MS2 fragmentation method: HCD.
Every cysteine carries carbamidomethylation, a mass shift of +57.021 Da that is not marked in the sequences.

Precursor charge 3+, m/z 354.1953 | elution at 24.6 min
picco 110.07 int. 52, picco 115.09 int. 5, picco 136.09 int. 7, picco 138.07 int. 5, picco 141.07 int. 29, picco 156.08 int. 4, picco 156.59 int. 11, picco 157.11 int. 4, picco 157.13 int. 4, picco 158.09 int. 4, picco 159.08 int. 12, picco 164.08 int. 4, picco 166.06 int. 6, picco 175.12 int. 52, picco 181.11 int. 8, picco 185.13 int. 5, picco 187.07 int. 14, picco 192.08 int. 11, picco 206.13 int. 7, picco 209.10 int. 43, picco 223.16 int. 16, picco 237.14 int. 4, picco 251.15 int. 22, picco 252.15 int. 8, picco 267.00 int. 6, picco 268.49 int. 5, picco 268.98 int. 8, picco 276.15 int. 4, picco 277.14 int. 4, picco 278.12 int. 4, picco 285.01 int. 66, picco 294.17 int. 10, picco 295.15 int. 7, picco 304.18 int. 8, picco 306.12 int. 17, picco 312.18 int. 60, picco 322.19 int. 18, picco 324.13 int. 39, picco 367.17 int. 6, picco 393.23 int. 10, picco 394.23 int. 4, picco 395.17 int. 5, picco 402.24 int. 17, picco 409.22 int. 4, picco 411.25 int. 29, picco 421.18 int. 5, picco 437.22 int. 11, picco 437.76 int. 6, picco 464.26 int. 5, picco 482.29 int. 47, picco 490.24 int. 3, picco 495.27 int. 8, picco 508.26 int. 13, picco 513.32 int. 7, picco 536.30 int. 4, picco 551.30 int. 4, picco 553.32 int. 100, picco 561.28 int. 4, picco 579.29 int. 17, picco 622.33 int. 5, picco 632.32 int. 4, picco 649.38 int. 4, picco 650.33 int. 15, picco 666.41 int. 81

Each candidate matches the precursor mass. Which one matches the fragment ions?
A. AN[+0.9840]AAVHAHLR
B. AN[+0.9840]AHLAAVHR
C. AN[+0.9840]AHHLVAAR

B fits best. Tally of matched b and y ions: 5 for A, 16 for B and 7 for C.

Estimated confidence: high, 99%
Assignments: 175.12 -> y1; 312.18 -> y2; 156.59 -> y2 2+; 411.25 -> y3; 206.13 -> y3 2+; 482.29 -> y4; 553.32 -> y5; 666.41 -> y6; 402.24 -> y7 2+; 268.49 -> y7 3+; 437.76 -> y8 2+; 495.27 -> y9 2+; 187.07 -> b2; 395.17 -> b4; 508.26 -> b5; 579.29 -> b6; 650.33 -> b7; 157.11 -> y1-H2O; 158.09 -> y1-NH3; 294.17 -> y2-H2O; 295.15 -> y2-NH3; 394.23 -> y3-NH3; 536.30 -> y5-NH3; 649.38 -> y6-NH3; 490.24 -> b5-H2O; 561.28 -> b6-H2O; 632.32 -> b7-H2O; 159.08 -> a2; 367.17 -> a4; 551.30 -> a6; 622.33 -> a7; 157.13 -> LA-CO internal; 181.11 -> AH-CO internal; 185.13 -> LA internal; 209.10 -> AH internal; 223.16 -> HL-CO internal; 237.14 -> VH internal; 251.15 -> HL internal; 322.19 -> AHL internal; 324.13 -> N[+0.9840]AH internal; 393.23 -> AHLA internal; 437.22 -> N[+0.9840]AHL internal; 110.07 -> imm. H